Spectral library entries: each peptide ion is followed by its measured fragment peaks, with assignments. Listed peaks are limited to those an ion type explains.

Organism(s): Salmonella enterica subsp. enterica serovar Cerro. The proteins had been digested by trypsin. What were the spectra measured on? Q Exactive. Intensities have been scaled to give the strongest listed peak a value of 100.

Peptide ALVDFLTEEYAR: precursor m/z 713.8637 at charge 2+
120.081:36 immonium F
136.076:16 immonium Y
157.134:100 a2
175.119:24 y1
185.128:95 b2
187.108:8 internal VD-CO
215.103:11 internal VD
233.165:6 internal FL-CO
235.107:6 internal YA
246.156:9 y2
261.160:6 internal FL
263.104:10 internal DF
284.197:8 b3
328.187:5 internal LVD
360.140:3 internal TEE
362.170:11 internal VDF
376.187:6 internal DFL
399.224:9 b4
409.220:14 y3
538.261:20 y4
546.296:5 b5
667.306:18 y5
768.352:76 y6
863.428:5 y7-H2O
881.437:51 y7
1028.503:38 y8
1143.531:61 y9
1242.594:29 y10
Confidence: confident, 99%

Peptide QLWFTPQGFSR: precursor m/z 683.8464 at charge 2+
101.071:15 a1
120.081:46 immonium F
159.092:76 immonium W
171.113:12 internal TP-CO
175.119:24 y1
199.108:19 internal TP
214.155:72 a2
224.139:42 b2-H2O
226.119:9 internal PQ
242.150:32 b2
249.122:8 internal FT
306.159:7 internal WF-CO
334.155:6 internal WF
346.180:10 y6^2+
410.219:9 b3-H2O
411.202:25 b3-NH3
428.229:15 b3
466.242:11 y4
594.298:7 y5
674.321:10 y6-NH3
674.848:12 precursor-H2O^2+
675.339:10 precursor-NH3^2+
691.351:100 y6
792.398:42 y7
939.468:60 y8
1125.548:67 y9
Confidence: confident, 99%

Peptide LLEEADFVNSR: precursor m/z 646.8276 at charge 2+
102.055:15 immonium E
120.081:44 immonium F
175.119:35 y1
199.180:100 a2
227.175:33 b2
262.151:10 y2
356.217:6 b3
376.193:15 y3
475.265:19 y4
622.331:37 y5
737.364:23 y6
808.392:33 y7
937.433:26 y8
1066.481:47 y9
Confidence: confident, 99%

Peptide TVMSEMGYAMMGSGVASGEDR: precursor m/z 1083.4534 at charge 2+
173.128:44 a2
175.119:50 y1
201.069:6 internal MS-H2O
201.123:49 b2
219.079:11 internal MS
228.134:7 internal GVA
273.119:8 y2-NH3
290.145:20 y2
330.111:23 internal MSE-H2O
332.164:12 b3
348.123:19 internal MSE
401.184:11 b4-H2O
419.194:16 b4
476.209:19 y4
530.223:21 b5-H2O
548.239:8 b5
563.239:29 y5
634.278:49 y6
661.265:10 b6-H2O
718.280:13 b7-H2O
790.370:30 y8
877.403:20 y9
881.356:9 b8-H2O
916.413:7 y10-H2O
934.421:97 y10
952.389:11 b9-H2O
1065.460:79 y11
1196.501:94 y12
1267.541:100 y13
1430.597:39 y14
1487.622:90 y15
1618.657:46 y16
1747.693:13 b18
1834.721:21 y18
1965.792:9 y19
Confidence: confident, 99%

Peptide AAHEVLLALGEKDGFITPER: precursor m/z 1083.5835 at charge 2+
175.119:22 y1
209.103:4 internal AH
229.118:3 internal EV
249.097:4 internal HE-H2O
261.157:4 internal FI
262.129:14 b3-H2O
267.109:18 internal HE
280.140:42 b3
338.146:4 internal AHE
348.166:10 internal HEV-H2O
366.178:9 internal HEV
381.188:10 a4
384.188:5 y3-NH3
401.213:25 y3
409.182:100 b4
437.212:4 internal AHEV
479.261:10 internal HEVL
490.236:3 b5-H2O
502.263:19 y4
508.251:94 b5
593.341:15 a6
621.334:95 b6
734.418:55 b7
805.455:59 b8
819.434:93 y7
918.541:19 b9
934.454:17 y8
975.556:7 b10
1062.549:22 y9
1191.606:13 y10
1248.621:80 y11
1347.719:8 b13
1361.703:55 y12
1432.744:73 y13
1545.822:54 y14
1658.908:45 y15
1757.979:25 y16
Confidence: confident, 99%